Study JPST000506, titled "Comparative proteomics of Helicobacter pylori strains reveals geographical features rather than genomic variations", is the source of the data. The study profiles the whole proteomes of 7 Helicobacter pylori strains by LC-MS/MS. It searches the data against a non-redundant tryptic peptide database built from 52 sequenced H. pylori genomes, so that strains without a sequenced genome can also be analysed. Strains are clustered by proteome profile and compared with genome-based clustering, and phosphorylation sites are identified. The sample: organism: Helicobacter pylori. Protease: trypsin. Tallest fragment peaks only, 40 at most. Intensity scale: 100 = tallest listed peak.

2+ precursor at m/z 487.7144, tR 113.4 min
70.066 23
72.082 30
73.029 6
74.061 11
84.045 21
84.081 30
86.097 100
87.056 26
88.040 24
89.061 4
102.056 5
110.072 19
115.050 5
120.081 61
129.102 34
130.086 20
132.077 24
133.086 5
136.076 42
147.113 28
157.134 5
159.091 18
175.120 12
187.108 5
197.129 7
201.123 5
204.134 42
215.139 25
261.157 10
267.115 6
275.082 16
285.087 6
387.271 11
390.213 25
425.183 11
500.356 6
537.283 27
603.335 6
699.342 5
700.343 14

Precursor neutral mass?
The calculation (m/z − 1.00728) × 2 returns 973.414 Da.

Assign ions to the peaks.
147.113 (y1 +K); 204.134 (y2 +G); 390.213 (y3 +W); 537.283 (y4 +F); 700.343 (y5 +Y); 275.082 (b2 +NC[+57.0215]); 129.102 (y1-H2O); 130.086 (y1-NH3); 187.108 (y2-NH3); 87.056 (a1); 84.081 (imm(K-NH3)); 120.081 (imm(F)); 136.076 (imm(Y)); 159.091 (imm(W))

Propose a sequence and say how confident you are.
NC[+57.0215]YFWGK
Chance of being right: 0.99

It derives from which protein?
Methyltransferase (BB413_02815, A0A2A6XE98, Helicobacter pylori), residues 65 to 71 (other genes whose proteins hold it: 31).

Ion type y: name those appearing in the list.
y1, y2, y3, y4 and y5.